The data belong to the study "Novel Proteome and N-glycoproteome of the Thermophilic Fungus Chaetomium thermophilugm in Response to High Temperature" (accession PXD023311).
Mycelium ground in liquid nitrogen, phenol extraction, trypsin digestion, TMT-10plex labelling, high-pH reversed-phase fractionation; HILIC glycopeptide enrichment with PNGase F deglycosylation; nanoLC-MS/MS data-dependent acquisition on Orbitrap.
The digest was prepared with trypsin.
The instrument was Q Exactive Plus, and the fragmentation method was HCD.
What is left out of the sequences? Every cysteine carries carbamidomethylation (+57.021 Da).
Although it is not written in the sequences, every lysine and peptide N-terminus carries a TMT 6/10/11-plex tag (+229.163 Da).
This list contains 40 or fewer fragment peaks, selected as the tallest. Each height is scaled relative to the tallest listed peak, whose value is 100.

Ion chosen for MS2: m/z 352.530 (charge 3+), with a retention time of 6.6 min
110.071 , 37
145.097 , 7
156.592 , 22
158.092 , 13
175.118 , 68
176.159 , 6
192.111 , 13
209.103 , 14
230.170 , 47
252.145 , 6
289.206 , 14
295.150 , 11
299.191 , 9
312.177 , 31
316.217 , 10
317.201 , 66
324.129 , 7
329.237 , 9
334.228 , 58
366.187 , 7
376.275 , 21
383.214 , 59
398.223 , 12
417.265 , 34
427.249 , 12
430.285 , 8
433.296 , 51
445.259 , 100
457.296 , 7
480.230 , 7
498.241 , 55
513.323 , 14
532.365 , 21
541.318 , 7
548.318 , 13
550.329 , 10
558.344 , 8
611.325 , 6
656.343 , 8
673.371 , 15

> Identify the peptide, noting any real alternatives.
SQLDAHR
Confidence: 0.99

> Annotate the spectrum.
110.071 (immonium H), 156.592 (y2^2), 158.092 (y1-NH3), 175.118 (y1), 192.111 (y3^2), 209.103 (int(AH)), 230.170 (cleaved tag), 289.206 (a1), 295.150 (y2-NH3), 312.177 (y2), 317.201 (b1), 324.129 (int(DAH)), 366.187 (y3-NH3), 383.214 (y3), 417.265 (a2), 427.249 (b2-H2O), 445.259 (b2), 480.230 (y4-H2O), 498.241 (y4), 541.318 (b3-NH3), 558.344 (b3), 611.325 (y5), 656.343 (b4-NH3), 673.371 (b4)